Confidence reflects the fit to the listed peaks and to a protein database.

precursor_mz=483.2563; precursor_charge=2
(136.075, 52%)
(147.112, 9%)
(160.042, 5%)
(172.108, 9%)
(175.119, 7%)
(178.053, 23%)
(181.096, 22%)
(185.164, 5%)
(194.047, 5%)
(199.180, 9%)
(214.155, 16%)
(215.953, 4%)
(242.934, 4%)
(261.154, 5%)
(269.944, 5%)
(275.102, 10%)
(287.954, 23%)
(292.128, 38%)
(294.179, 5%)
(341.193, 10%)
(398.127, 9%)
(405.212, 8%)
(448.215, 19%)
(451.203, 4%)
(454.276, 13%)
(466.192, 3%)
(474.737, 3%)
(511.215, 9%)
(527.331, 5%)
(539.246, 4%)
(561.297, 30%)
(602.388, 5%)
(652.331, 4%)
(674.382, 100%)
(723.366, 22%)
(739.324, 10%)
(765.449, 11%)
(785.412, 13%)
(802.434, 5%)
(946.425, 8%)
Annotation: 175.119 is y1 +R, 448.215 is y4 +SGE, 561.297 is y5 +I, 674.382 is y6 +L, 802.434 is y7 +Q, 292.128 is b2 +YQ, 405.212 is b3 +L, 785.412 is y7-NH3, 275.102 is b2-NH3, 474.737 is prec-NH3++, 136.075 is Y immonium
Best hit: YQLISGER, 0.99
Theoretical neutral mass: 964.4978 Da; Mass error: +0.3 ppm; Cleavages seen: 5 of 7; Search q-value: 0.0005

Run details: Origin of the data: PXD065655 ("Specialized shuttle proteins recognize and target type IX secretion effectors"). The sample under study is from Flavobacterium johnsoniae. Cells cross-linked with DSSO, lysed in DDM, anti-GFP agarose pull-down, short SDS-PAGE stacking, in-gel trypsin digest; nanoLC C18 50 cm, Q Exactive Plus, data-dependent top-10 HCD, label-free quantification. Proteins were subjected to digestion with trypsin. Mass spectrometer used: Q Exactive Plus. Fragment peaks have been charge-reduced to 1+ wherever their charge could be determined.